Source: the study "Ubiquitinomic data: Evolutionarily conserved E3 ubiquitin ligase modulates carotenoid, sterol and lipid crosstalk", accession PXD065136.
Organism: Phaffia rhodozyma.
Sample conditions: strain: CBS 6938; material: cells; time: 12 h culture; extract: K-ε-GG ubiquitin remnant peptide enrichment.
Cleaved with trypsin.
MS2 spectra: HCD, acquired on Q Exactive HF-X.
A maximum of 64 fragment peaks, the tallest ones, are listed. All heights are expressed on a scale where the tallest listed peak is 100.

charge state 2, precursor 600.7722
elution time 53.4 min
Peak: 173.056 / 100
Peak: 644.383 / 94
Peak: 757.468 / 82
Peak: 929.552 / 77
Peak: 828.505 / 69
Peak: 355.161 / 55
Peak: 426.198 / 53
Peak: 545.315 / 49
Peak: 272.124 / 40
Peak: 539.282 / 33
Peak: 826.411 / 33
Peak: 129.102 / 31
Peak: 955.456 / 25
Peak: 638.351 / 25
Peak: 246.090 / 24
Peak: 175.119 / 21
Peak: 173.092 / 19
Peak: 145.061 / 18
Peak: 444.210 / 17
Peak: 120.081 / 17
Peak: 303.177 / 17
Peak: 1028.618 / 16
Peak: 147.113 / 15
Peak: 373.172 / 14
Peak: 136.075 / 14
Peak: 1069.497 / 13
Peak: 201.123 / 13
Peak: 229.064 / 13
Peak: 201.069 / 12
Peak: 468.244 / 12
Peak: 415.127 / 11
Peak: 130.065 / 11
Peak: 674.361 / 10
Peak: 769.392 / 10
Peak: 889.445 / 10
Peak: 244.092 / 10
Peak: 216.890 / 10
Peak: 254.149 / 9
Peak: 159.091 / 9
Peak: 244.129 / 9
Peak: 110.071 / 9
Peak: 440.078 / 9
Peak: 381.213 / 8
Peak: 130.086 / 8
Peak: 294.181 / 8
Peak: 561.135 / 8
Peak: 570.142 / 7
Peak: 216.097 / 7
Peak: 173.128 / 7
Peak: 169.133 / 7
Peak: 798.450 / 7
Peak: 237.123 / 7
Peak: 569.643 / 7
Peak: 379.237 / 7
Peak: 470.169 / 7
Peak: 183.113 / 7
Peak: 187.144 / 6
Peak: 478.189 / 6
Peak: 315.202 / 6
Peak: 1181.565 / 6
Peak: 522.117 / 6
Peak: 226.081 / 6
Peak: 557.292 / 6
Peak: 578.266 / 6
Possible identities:
1. MNEGMVASSFK	confident, 99%
Modifications: none | Monoisotopic mass: 1199.5315 Da | Error: -1.4 ppm | Bonds covered: 10 of 10 | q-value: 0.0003 | Species: Phaffia rhodozyma | Precursor neutral mass: 1199.530 Da
Peak assignments: F immonium at 120.081 | y1-H2O at 129.102 | y1-NH3 at 130.086 | y1 at 147.113 | b2-NH3 at 229.064 | b2 at 246.090 | y2 at 294.181 | y3 at 381.213 | b4-NH3 at 415.127 | y4 at 468.244 | y5 at 539.282 | y6 at 638.351 | y7 at 769.392 | y8 at 826.411 | y9 at 955.456 | y10 at 1069.497